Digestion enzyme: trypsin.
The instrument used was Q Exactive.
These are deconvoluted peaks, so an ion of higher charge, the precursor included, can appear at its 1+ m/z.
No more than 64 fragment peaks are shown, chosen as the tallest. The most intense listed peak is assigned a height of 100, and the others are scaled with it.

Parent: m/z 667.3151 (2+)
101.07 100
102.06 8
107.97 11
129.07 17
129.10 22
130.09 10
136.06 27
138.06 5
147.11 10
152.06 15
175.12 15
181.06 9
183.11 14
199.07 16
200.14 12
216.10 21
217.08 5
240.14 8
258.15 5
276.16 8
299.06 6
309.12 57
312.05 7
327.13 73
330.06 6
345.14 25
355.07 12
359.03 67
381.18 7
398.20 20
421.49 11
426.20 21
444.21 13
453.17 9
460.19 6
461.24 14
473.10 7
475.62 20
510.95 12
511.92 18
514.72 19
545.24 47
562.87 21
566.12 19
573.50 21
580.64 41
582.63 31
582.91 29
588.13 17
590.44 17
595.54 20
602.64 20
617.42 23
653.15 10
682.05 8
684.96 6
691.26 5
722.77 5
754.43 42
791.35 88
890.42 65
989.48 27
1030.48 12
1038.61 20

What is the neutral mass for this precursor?
1332.616 Da, which is the difference m/z − 1.00728 multiplied by 2.

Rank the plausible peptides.
ESQVVSENGQEK
Probability correct: 0.99

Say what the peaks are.
101.07 immonium Q | 102.06 a1 | 129.10 y1-H2O | 130.09 y1-NH3 | 147.11 y1 | 199.07 b2-H2O | 217.08 b2 | 258.15 y2-H2O | 276.16 y2 | 327.13 b3-H2O | 345.14 b3 | 426.20 b4-H2O | 444.21 b4 | 461.24 y4 | 791.35 y7 | 890.42 y8 | 989.48 y9

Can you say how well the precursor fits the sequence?
That is an error of -0.1 ppm, since the calculated m/z is 667.3151.

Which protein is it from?
Chromodomain-helicase-DNA-binding protein 7 (CHD7, Q9P2D1), residues 2429 to 2440.